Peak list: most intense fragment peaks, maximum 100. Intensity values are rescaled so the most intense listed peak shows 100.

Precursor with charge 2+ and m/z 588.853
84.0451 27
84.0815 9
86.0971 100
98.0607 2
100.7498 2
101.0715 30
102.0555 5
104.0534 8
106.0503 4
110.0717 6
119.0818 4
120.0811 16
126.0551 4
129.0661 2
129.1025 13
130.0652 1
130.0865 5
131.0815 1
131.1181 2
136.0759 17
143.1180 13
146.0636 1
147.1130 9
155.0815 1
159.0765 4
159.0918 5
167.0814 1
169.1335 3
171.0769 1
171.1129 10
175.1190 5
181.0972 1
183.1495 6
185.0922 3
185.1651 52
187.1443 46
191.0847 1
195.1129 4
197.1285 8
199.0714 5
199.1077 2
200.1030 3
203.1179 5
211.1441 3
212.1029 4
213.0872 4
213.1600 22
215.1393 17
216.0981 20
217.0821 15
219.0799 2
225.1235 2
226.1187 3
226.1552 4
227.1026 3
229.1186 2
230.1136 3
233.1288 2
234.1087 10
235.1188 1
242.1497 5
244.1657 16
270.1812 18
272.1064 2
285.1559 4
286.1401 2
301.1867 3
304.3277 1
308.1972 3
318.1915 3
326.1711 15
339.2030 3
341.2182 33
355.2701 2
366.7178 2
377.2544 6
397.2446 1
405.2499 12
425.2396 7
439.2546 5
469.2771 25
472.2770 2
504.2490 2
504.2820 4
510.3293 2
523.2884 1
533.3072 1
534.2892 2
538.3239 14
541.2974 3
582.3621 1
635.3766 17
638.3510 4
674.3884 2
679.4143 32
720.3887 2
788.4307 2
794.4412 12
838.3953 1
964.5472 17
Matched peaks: 86.10 -> L/I immonium, 185.17 -> a2+, 679.41 -> y7+, 469.28 -> y5+, 213.16 -> b2+, 270.18 -> b3+, 964.55 -> y10+, 244.17 -> y2+, 326.17 -> IDP internal, 129.10 -> y1-H2O+, 794.44 -> y8+, 147.11 -> y1+, 84.08 -> K-NH3 immonium, 439.25 -> IDPL internal, 130.09 -> y1-NH3+, 226.16 -> y2-H2O+, 226.12 -> PAG internal, 301.19 -> y3+, 339.20 -> LPAG internal, 308.20 -> PLP internal, 286.14 -> GID internal, 582.36 -> y6+, 533.31 -> PLPAGP internal
Top hit: VLGIDPLPAGPK, probability 0.99
Modified residues: none
Chemical formula: C55H93N13O15
Theoretical neutral mass: 1175.6914 Da
Matched intensity: 43%
Backbone bonds with an ion: 9 of 11
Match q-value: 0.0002
Precursor neutral mass: 1175.691 Da
Order taken from the database: V1-L2, P8-A9

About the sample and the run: Cleavage enzyme: trypsin. These spectra were measured on Q Exactive.